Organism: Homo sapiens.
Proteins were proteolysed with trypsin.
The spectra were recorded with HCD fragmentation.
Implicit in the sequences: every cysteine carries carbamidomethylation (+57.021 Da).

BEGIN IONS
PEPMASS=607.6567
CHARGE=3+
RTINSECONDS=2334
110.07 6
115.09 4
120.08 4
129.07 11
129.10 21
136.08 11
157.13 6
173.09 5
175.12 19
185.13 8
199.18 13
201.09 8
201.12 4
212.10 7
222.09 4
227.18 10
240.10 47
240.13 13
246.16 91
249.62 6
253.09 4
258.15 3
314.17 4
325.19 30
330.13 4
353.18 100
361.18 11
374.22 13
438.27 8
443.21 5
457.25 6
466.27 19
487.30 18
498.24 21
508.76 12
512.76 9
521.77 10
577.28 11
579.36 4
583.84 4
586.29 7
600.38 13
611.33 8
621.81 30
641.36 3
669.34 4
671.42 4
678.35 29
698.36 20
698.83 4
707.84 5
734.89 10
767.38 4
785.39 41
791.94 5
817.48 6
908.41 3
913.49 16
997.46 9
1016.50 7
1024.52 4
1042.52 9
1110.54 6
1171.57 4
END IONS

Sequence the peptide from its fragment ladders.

Precursor (3+) at m/z 607.6567: neutral mass 1819.948 Da.

Take water plus a proton (19.018) as the start and read the y series from the C-terminus:
y1 175.12: +156.10 = R
y2 246.16: +71.04 = A
y3 361.18: +115.02 = D
y4 498.24: +137.06 = H
y5 611.33: +113.09 = L/I
y6 698.36: +87.03 = S
y7 785.39: +87.03 = S
y8 913.49: +128.10 = K
y9 1042.52: +129.03 = E
y10 1171.57: +129.05 = E
From the last y ion to the intact peptide (MH+): 649.39 = a gap (residues unknown)

b-ion ladder, read starting at the N-terminus, from a single proton (1.007):
b? 240.10: +239.09 = a gap (residues unknown)
b? 353.18: +113.08 = L/I
b? 466.27: +113.09 = L/I

Given the precursor mass, the b ion at 466.27 and the y ion at 1171.57 break bonds that are 184.12 apart: a gap that fits A + L/I (order open)

Result: [239.09 Da]LL[184.12 Da]EEKSSLHDAR, incomplete where a mass is shown. I and L are not distinguished.

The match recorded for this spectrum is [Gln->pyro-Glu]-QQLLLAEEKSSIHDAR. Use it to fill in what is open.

The gap of 239.09 is [Gln->pyro-Glu]-QQ, calculated 239.091.
The gap of 184.12 is LA, calculated 184.121.
Total: 1819.943 Da calculated, 1819.948 Da from the precursor.

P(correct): 0.99
Peak labels: 110.07 is immonium H | 157.13 is int(LA-28) | 173.09 is int(AE-28) | 175.12 is y1 | 185.13 is int(LA) | 199.18 is int(LL-28) | 201.09 is int(AE) | 201.12 is int(SI) | 212.10 is a2 | 222.09 is b2-18 | 227.18 is int(LL) | 240.10 is b2 | 240.13 is int(EK-18) | 246.16 is y2 | 249.62 is y4(2+) | 253.09 is int(HD) | 258.15 is int(EK) | 314.17 is int(LAE) | 325.19 is a3 | 330.13 is int(AEE) | 353.18 is b3 | 361.18 is y3 | 438.27 is a4 | 443.21 is int(LAEE) | 457.25 is y8(2+) | 466.27 is b4 | 498.24 is y4 | 512.76 is y9-18(2+) | 521.77 is y9(2+) | 577.28 is y10-18(2+) | 586.29 is y10(2+) | 611.33 is y5 | 621.81 is y11(2+) | 669.34 is y12-18(2+) | 678.35 is y12(2+) | 698.36 is y6 | 734.89 is y13(2+) | 767.38 is y7-18 | 785.39 is y7 | 913.49 is y8 | 1024.52 is y9-18 | 1042.52 is y9 | 1171.57 is y10